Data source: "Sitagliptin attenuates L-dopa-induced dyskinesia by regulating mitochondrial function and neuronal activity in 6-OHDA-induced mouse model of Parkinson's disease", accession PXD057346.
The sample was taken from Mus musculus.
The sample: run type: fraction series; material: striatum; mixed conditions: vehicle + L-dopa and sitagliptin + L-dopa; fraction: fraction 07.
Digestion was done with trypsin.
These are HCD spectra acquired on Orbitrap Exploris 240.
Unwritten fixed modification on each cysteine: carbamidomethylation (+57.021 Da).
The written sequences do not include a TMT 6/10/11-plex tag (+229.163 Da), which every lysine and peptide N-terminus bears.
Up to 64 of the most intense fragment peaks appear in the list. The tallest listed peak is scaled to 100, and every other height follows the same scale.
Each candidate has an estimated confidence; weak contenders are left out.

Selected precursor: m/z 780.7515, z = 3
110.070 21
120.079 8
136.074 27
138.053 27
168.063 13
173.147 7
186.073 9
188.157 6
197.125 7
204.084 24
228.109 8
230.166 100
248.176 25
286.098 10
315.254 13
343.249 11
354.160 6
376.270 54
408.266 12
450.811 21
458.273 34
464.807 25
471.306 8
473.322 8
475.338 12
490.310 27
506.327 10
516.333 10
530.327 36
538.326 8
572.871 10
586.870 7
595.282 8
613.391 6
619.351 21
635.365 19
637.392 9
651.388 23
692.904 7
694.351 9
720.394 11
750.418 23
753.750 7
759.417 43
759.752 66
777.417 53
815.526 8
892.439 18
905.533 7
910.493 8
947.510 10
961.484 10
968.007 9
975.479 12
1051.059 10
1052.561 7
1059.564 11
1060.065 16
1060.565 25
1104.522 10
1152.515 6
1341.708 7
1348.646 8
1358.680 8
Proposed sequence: IDKLMIEM[+15.9949]DGTENK [0.98]
Modified residues: oxidation on M8; Elemental formula: C92[13C]12H177N20[15N]3O32S2; Monoisotopic mass: 2339.2685 Da; Precursor error: -15.3 ppm; Explained intensity: 54%; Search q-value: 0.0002; Precursor neutral mass: 2339.233 Da
Annotated peaks:
376.270: y1
490.310: y2
619.351: y3
720.394: y4
777.417: y5
892.439: y6
343.249: b1
458.273: b2
815.526: b3
408.266: b3²⁺
464.807: b4²⁺
530.327: b5²⁺
586.870: b6²⁺
651.388: b7²⁺
975.479: y7-CH4SO
1104.522: y8-CH4SO
1348.646: y10-CH4SO
315.254: a1
759.417: parent-CH4SO³⁺
230.166: whole tag
759.752: parent-CH4SO³⁺ 13C